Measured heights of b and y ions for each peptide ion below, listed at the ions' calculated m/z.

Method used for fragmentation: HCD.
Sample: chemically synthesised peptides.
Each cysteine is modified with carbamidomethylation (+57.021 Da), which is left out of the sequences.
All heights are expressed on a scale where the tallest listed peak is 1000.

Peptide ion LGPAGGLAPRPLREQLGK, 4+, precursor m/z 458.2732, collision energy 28
> 147.11 98 y1
> 159.11 82 y3^2
> 171.11 224 b2
> 268.17 42 b3
> 453.25 48 b6
> 459.95 26 y12^3
> 478.96 100 y13^3
> 497.96 640 y14^3
> 505.29 102 b15^3
> 521.64 804 y15^3
> 553.99 1000 y16^3
> 573.00 718 y17^3
> 597.36 60 y10^2
> 632.88 131 y11^2
> 689.42 57 y12^2
> 717.93 162 y13^2
> 746.44 562 y14^2
> 781.96 535 y15^2

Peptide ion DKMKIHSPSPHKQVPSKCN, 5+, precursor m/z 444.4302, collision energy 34
> 133.06 300 y1
> 244.13 386 b2
> 293.09 521 y2
> 303.14 752 y5^2
> 308.68 46 b5^2
> 375.17 106 b3
> 377.21 296 b6^2
> 420.22 130 b11^3
> 420.72 394 b7^2
> 421.19 231 y3
> 460.23 83 y12^3
> 462.92 266 b12^3
> 469.25 182 b8^2
> 503.26 96 b4
> 505.60 486 b13^3
> 508.22 633 y4
> 512.77 310 b9^2
> 538.62 181 b14^3
> 561.29 76 b10^2
> 597.81 77 y10^2
> 605.27 1000 y5
> 615.32 54 y16^3
> 616.35 95 b5
> 629.82 109 b11^2
> 693.87 86 b12^2
> 753.41 57 b6
> 840.44 55 b7

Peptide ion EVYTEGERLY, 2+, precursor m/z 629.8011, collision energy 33
> 182.08 82 y1
> 229.12 399 b2
> 295.17 36 y2
> 319.17 4 y5^2
> 383.69 5 y6^2
> 392.18 44 b3
> 451.27 146 y3
> 493.23 17 b4
> 515.75 17 y8^2
> 580.31 78 y4
> 637.33 1000 y5
> 766.37 720 y6
> 867.42 898 y7
> 964.44 21 b8
> 1030.48 789 y8
> 1077.52 9 b9
> 1129.55 12 y9

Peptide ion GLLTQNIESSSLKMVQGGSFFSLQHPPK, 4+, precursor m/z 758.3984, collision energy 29
> 147.11 251 y1
> 171.11 788 b2
> 244.17 150 y2
> 284.20 634 b3
> 341.22 1000 y3
> 385.24 281 b4
> 477.26 125 y8^2
> 478.28 207 y4
> 627.35 111 b6
> 651.34 158 y12^2
> 692.36 135 y19^3
> 715.36 331 y13^2
> 721.37 141 y20^3
> 764.39 362 y21^3
> 802.08 180 y22^3
> 830.42 275 y15^2
> 840.10 399 y23^3
> 894.47 186 y16^2
> 897.46 221 b25^3
> 916.47 555 y25^3
> 951.01 219 y17^2
> 953.52 249 y8
> 954.16 219 y26^3
> 1081.56 443 y20^2
> 1146.08 486 y21^2
> 1259.64 211 y23^2

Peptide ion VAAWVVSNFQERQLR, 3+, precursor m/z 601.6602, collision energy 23
> 171.11 289 b2
> 175.12 4 y1
> 242.15 154 b3
> 286.68 1 y4^2
> 351.21 3 y5^2
> 415.24 5 y6^2
> 428.23 158 b4
> 488.77 11 y7^2
> 527.30 89 b5
> 545.79 44 y8^2
> 589.31 249 y9^2
> 626.37 19 b6
> 638.84 777 y10^2
> 688.38 1000 y11^2
> 713.40 2 b7
> 781.42 468 y12^2
> 816.93 590 y13^2
> 852.45 169 y14^2

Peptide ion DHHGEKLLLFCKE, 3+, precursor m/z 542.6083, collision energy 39
> 148.06 680 y1
> 253.09 1000 b2
> 276.16 671 y2
> 352.66 109 b6^2
> 390.15 259 b3
> 409.20 182 b7^2
> 436.19 590 y3
> 447.17 84 b4
> 465.74 49 b8^2
> 576.22 245 b5
> 583.25 350 y4
> 687.37 45 y11^2
> 696.34 230 y5
> 704.31 171 b6
> 809.42 122 y6
> 817.40 74 b7
> 930.48 52 b8

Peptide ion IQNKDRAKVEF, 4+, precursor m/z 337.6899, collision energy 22
> 166.09 363 y1
> 242.15 44 b2
> 331.52 15 y8^3
> 356.19 27 b3
> 369.54 137 y9^3
> 375.22 42 y6^2
> 394.89 70 b10^3
> 412.22 1000 y10^3
> 413.73 11 b7^2
> 432.73 69 y7^2
> 496.78 86 y8^2
> 553.80 52 y9^2

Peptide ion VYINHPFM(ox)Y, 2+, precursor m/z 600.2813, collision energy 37
> 182.08 508 y1
> 263.14 876 b2
> 329.12 618 y2
> 476.18 226 y3
> 490.27 67 b4
> 573.24 1000 y4
> 627.32 164 b5
> 710.30 114 y5
> 824.34 189 y6
> 871.45 99 b7
> 937.42 273 y7
> 1100.49 82 y8

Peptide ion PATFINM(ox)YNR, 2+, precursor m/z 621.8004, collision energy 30
> 169.10 1000 b2
> 175.12 217 y1
> 270.14 728 b3
> 417.21 371 b4
> 599.26 161 y4
> 713.30 665 y5
> 826.39 595 y6
> 973.46 464 y7
> 1074.50 628 y8
> 1145.54 386 y9

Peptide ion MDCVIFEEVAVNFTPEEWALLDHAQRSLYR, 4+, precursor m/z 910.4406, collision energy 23
> 175.12 78 y1
> 247.07 69 b2
> 407.11 148 b3
> 506.17 238 b4
> 619.26 250 b5
> 662.01 182 y16^3
> 766.33 90 b6
> 872.45 95 y22^3
> 879.46 71 y14^2
> 895.37 65 b7
> 943.98 56 y15^2
> 958.48 49 y24^3
> 992.51 1000 y16^2
> 1024.41 323 b8
> 1030.55 110 y8
> 1043.03 387 y17^2
> 1116.56 390 y18^2
> 1123.48 127 b9
> 1131.56 58 y28^3
> 1145.58 131 y9
> 1173.58 441 y19^2
> 1194.52 206 b10
> 1223.12 214 y20^2
> 1258.64 237 y21^2

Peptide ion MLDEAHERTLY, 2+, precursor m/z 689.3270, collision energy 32
> 182.08 154 y1
> 245.13 339 b2
> 295.17 49 y2
> 360.16 403 b3
> 396.21 42 y3
> 409.71 276 y6^2
> 445.23 131 y7^2
> 489.20 106 b4
> 491.72 251 b8^2
> 509.75 147 y8^2
> 542.25 441 b9^2
> 552.31 351 y4
> 560.24 45 b5
> 567.26 481 y9^2
> 598.79 235 b10^2
> 623.81 394 y10^2
> 681.36 610 y5
> 697.30 107 b6
> 818.42 1000 y6
> 826.34 64 b7
> 889.45 766 y7
> 982.44 52 b8
> 1018.50 427 y8
> 1083.49 55 b9
> 1133.52 946 y9
> 1246.61 126 y10